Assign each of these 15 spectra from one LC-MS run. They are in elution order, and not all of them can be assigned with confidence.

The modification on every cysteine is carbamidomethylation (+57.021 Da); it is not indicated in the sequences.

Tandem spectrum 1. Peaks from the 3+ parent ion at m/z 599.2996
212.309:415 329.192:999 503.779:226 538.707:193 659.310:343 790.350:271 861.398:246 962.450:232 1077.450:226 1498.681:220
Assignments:
ion	m/z
y3	329.192
b9²⁺	503.779
y7	659.310
y8	790.350
y9	861.398
y10	962.450
y11	1077.450
Assignment: RKPTVHDTAMTGGDGPR
How sure: highly likely, 90%
Close rivals: none
Formula: C73H122N26O25S
Precursor mass error: -1.4 ppm

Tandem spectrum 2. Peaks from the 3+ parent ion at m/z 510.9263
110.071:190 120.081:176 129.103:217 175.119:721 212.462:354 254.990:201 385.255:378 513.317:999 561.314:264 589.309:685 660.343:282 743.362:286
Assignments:
ion	m/z
immonium F	120.081
y1	175.119
y3	385.255
y5	513.317
a5	561.314
b5	589.309
b6	660.343
y7	743.362
Assignment: ERGFVAQDDGAPLR
How sure: highly likely, 90%
Close rivals: none
Formula: C65H103N21O22
Precursor mass error: -1.0 ppm

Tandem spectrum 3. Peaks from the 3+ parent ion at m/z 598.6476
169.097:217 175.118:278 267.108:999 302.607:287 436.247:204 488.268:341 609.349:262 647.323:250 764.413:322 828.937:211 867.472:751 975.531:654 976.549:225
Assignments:
ion	m/z
y1	175.118
b2	267.108
y14²⁺	764.413
y15²⁺	828.937
Assignment: HEQLIQEIRDAGAGTR
How sure: highly likely, 90%
Close rivals: none
Formula: C74H124N26O26
Precursor mass error: +1.6 ppm

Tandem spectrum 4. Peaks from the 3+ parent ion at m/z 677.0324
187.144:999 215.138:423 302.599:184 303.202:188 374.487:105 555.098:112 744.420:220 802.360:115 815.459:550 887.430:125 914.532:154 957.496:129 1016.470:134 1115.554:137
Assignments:
ion	m/z
a2	187.144
b2	215.138
y3	303.202
y7	744.420
y8	815.459
b9	887.430
y9	914.532
b10	1016.470
b11	1115.554
Assignment: TIISKGDGDEVVANDLVGVK
How sure: highly likely, 90%
Close rivals: none
Formula: C87H149N23O32
Precursor mass error: +0.7 ppm

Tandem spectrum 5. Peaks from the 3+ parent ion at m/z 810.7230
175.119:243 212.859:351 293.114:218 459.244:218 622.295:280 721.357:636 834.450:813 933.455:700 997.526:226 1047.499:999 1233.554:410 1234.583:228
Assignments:
ion	m/z
y1	175.119
YE internal	293.114
y3	459.244
b6	622.295
b7	721.357
b8	834.450
y7	933.455
b9	997.526
y9	1047.499
y11	1233.554
Assignment: GVDHVNVIYEAGEGGPETFFHR
How sure: highly likely, 90%
Close rivals: none
Formula: C109H156N30O34
Precursor mass error: +2.9 ppm

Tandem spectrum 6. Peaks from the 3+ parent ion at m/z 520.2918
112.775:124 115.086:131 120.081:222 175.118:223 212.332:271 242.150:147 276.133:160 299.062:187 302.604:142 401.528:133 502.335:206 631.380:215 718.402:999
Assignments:
ion	m/z
a2	115.086
immonium F	120.081
y1	175.118
b3	242.150
FQ internal	276.133
y4	502.335
y5	631.380
y6	718.402
Assignment: AAVFQPGAVSETLIR
How sure: highly likely, 90%
Close rivals: none
Formula: C70H115N19O21
Precursor mass error: +1.3 ppm

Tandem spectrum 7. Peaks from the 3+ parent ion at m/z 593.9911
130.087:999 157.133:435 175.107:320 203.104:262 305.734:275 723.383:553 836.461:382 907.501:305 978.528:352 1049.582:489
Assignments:
ion	m/z
y1-NH3	130.087
a2	175.107
b2	203.104
y6	723.383
y7	836.461
y8	907.501
y9	978.528
y10	1049.582
Assignment: TTTSINLAAALAEYGRK
How sure: highly likely, 90%
Close rivals: none
Formula: C77H130N22O26
Precursor mass error: -0.7 ppm

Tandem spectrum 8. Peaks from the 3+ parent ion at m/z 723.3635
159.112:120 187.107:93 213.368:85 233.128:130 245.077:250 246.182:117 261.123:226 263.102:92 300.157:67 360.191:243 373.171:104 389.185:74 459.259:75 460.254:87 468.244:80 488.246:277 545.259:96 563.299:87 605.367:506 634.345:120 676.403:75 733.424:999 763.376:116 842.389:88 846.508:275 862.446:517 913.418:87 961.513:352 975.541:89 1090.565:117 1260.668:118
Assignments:
ion	m/z
PY-CO internal	233.128
DE internal	245.077
y2	246.182
PY internal	261.123
FD internal	263.102
AEV internal	300.157
PYV internal	360.191
GAPY internal	389.185
PYVV internal	459.259
b6	545.259
y5	605.367
y6	676.403
y7	733.424
b9-H2O	842.389
y8	846.508
b10-H2O	913.418
y9	975.541
y10	1090.565
Assignment: AATTAEVESAFDELGAPYVVK
How sure: highly likely, 90%
Close rivals: none
Formula: C97H150N22O34
Precursor mass error: +0.1 ppm
Probably mixed in: SVADLVVEAGLMSR (2+), giving b2 187.107, b4 373.171, y5 563.299, y7 763.376, y8 862.446, y9 961.513, y12 1260.668

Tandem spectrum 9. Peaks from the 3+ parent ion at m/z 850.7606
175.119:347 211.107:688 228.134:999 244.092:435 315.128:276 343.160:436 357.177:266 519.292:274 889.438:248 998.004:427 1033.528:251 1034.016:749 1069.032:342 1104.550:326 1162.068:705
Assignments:
ion	m/z
y1	175.119
b2-NH3	211.107
b2	228.134
QD internal	244.092
QDA internal	315.128
b3	343.160
GADI internal	357.177
y16²⁺	998.004
y17²⁺	1033.528
y18²⁺	1069.032
y19²⁺	1104.550
y20²⁺	1162.068
Assignment: VQDAAAGADIELTRPEWYELFR
How sure: highly likely, 90%
Close rivals: none
Formula: C115H172N30O36
Precursor mass error: +1.9 ppm

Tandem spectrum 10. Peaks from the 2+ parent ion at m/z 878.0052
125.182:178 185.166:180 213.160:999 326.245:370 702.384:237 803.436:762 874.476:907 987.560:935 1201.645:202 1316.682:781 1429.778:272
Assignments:
ion	m/z
a2	185.166
b2	213.160
b3	326.245
y8	702.384
y9	803.436
y10	874.476
y11	987.560
y13	1201.645
y14	1316.682
y15	1429.778
Assignment: VLLIDDVLATGGTLAAGR
How sure: highly likely, 85%
Close rivals: VLLLDDVLATGGTLAAGR [less likely, 5%]
Leucine and isoleucine cannot be told apart here.
Formula: C77H135N21O25
Precursor mass error: +1.2 ppm

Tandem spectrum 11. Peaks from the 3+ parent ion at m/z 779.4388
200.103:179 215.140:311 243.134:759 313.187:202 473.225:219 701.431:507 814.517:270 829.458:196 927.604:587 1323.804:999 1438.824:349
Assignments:
ion	m/z
GAA internal	200.103
a2	215.140
b2	243.134
IGAA internal	313.187
b4	473.225
y6	701.431
y7	814.517
y8	927.604
y12	1323.804
y13	1438.824
Assignment: LEETIGAAIDPEGLLIGIVEKR
How sure: highly likely, 90%
Close rivals: none
Formula: C104H178N26O34
Precursor mass error: -2.3 ppm

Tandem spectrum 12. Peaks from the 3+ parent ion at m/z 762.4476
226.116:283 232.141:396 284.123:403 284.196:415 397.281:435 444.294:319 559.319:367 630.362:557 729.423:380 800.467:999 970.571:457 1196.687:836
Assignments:
ion	m/z
y2	232.141
PEG internal	284.123
b3	284.196
b4	397.281
y4	444.294
y5	559.319
y6	630.362
y7	729.423
y8	800.467
y10	970.571
y12	1196.687
Assignment: ILGLLPQSPVAPEGIAVADLVGR
How sure: highly likely, 90%
Close rivals: none
Formula: C104H177N27O30
Precursor mass error: +2.4 ppm

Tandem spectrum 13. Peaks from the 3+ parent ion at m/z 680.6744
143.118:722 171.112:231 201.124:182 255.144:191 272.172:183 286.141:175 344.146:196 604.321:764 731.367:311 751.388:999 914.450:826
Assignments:
ion	m/z
a2	143.118
b2	171.112
y2-NH3	255.144
y2	272.172
b3	286.141
DID internal	344.146
y5	604.321
y6	751.388
y7	914.450
Assignment: GIDIDAAVEEIYFGQFPR
How sure: highly likely, 90%
Close rivals: none
Formula: C94H138N22O29
Precursor mass error: +0.7 ppm

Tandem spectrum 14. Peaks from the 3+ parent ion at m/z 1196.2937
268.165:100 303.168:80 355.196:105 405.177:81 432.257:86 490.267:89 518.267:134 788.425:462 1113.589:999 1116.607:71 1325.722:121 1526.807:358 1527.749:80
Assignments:
ion	m/z
b3-H2O	268.165
b4-H2O	355.196
SYPG internal	405.177
y4	432.257
b5-H2O	518.267
y8	788.425
y11	1113.589
y13	1325.722
Assignment: IATSYPGLVDAFLDERDIAVDLVPLDGAVESAVR
How sure: about even, 60%
Close rivals: none of these [about even, 40%]

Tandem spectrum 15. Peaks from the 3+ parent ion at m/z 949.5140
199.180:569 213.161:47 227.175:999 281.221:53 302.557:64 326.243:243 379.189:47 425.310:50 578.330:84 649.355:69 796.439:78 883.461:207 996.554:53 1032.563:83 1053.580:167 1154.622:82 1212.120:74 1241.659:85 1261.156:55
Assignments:
ion	m/z
a2	199.180
LV internal	213.161
b2	227.175
b3	326.243
b4	425.310
y5	578.330
y6	649.355
y7	796.439
y8	883.461
y9	996.554
y10	1053.580
y11	1154.622
y12	1241.659
y23²⁺	1261.156
Assignment: ILVVDDEPNIRDLLSTGLSFAGFQVK
How sure: highly likely, 90%
Close rivals: none
Formula: C129H208N32O40
Precursor mass error: -0.8 ppm

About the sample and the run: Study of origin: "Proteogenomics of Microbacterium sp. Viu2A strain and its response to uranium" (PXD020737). The sample analysed here came from Microbacterium sp. Shotgun proteomics of the bacterium Microbacterium sp. Viu2A exposed to 10 µM uranyl nitrate versus an unexposed control. Cells were sampled 30 min, 4 h and 24 h after exposure, and proteins were identified against a database derived from the strain's complete genome. Conditions of this sample: strain: Viu2A. Enzyme used for proteolysis: trypsin. MS/MS acquired on Q Exactive HF.